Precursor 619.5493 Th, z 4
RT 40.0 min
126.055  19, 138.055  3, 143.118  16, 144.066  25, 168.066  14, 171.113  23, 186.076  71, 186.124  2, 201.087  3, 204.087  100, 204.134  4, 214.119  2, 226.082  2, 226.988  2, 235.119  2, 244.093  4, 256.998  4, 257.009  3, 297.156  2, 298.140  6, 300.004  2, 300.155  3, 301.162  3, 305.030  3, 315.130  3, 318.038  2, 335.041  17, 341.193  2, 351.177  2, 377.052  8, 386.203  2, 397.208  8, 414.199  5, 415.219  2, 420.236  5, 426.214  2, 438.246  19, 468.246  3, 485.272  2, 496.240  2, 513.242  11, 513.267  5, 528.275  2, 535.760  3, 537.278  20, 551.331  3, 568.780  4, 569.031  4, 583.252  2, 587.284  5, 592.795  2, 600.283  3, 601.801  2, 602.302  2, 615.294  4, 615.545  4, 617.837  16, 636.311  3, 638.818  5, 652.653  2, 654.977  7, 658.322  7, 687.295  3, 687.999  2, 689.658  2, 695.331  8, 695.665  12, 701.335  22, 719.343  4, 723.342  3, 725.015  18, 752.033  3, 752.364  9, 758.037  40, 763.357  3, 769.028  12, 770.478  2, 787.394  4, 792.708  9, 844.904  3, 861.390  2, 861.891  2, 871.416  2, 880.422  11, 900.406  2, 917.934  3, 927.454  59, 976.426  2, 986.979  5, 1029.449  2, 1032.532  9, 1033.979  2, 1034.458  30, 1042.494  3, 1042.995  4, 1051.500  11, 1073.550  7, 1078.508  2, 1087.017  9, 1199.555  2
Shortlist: unassigned
Measured neutral mass: 2474.168 Da

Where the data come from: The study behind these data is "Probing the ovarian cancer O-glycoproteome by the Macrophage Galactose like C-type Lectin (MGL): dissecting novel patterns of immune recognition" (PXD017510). Taxon: Homo sapiens. The study probes the ovarian cancer O-glycoproteome for Tn-carrying glycopeptides that bind the dendritic cell lectin MGL, using lectin weak affinity chromatography with MGL or VVA on glycoengineered ovarian cancer cells (COSMC knockout SimpleCells) and tumor tissues. These runs are VVA-enriched glycopeptides from total cell lysate or secretome of two ovarian cancer cell lines. The sample: strain: OVCAR-3; material: total cell lysate; genotype: COSMC knockout (SimpleCell); medium: RPMI 1640 with 10% fetal calf serum; health: ovarian cancer; extract: VVA lectin weak affinity chromatography Tn-glycopeptide enrichment. Enzyme used for proteolysis: trypsin. Mass spectrometer Orbitrap Fusion, fragmentation HCD.